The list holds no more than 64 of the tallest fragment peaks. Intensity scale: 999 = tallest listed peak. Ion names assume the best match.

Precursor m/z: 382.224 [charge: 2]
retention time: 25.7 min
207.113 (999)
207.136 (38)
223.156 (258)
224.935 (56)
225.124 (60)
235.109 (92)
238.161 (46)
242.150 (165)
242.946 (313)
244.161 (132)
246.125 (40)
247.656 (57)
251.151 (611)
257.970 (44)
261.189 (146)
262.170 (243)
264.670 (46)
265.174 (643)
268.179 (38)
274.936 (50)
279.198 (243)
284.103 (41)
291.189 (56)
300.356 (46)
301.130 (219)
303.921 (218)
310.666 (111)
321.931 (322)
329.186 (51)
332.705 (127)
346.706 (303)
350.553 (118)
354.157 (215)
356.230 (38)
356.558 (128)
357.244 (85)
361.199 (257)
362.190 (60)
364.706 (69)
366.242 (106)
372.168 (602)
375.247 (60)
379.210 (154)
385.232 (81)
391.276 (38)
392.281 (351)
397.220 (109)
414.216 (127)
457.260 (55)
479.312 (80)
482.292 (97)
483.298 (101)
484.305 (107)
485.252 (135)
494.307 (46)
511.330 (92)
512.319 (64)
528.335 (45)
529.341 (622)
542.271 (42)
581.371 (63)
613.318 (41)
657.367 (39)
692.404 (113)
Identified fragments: y4 = 392.281, y5 = 529.341, y5^2 = 265.174, y6 = 692.404, y6^2 = 346.706, b2 = 235.109, b3 = 372.168, y5-NH3 = 512.319, b3-H2O = 354.157, a2 = 207.113, internal-AGL = 242.150, internal-YH = 301.130, internal-HAGL = 379.210
Assignment: AYHAGLK[Label:2H(4)] (0.90)
Mods: a SILAC label on K7 | Theoretical neutral mass: 762.4326 Da | Explained intensity: 45% | Protein's organism: Homo sapiens | Neutral mass: 762.433 Da | Residues the ladder does not order: A4-K7

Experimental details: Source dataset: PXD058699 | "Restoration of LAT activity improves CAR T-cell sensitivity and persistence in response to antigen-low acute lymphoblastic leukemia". The origin of the sample is Homo sapiens. Sample details: strain: Jurkat (CD22BBz CAR clone) co-incubated with NALM6; material: cells; time: 15 min co-incubation; extract: phosphopeptides (TiO2 and Fe-NTA enrichment); fraction: high pH fraction 11. Proteolysis was carried out with trypsin. MS2 spectra: HCD, acquired on Q Exactive HF-X.